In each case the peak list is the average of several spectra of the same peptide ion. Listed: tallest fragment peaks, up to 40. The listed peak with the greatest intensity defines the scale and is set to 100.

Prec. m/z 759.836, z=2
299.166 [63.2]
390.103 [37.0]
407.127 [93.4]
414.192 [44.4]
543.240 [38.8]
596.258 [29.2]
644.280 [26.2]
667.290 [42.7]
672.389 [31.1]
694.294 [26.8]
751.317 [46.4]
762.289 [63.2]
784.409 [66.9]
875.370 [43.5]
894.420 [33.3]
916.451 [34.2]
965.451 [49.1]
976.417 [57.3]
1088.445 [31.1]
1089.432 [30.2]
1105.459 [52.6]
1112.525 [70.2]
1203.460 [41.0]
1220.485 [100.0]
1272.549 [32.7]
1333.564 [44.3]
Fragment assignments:
407.127 → y3
762.289 → y6
875.370 → y7
976.417 → y8
1105.459 → y9
1220.485 → y10
1333.564 → y11
667.290 → y11 2+
299.166 → b3
414.192 → b4
543.240 → b5
644.280 → b6
894.420 → b8
965.451 → b9
1112.525 → b10
1272.549 → b11
390.103 → y3-NH3
1203.460 → y10-NH3
694.294 → y12-NH3 2+
751.317 → precursor-NH3 2+
Proposed peptide: NALDETLHAFC[+57.0215]NN [99%]
Calculated monoisotopic mass: 1517.6569 Da; Explained intensity: 82%; Backbone bonds with an ion: 10 of 12

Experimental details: The sample comes from Zea mays. How were the ions fragmented? By CID.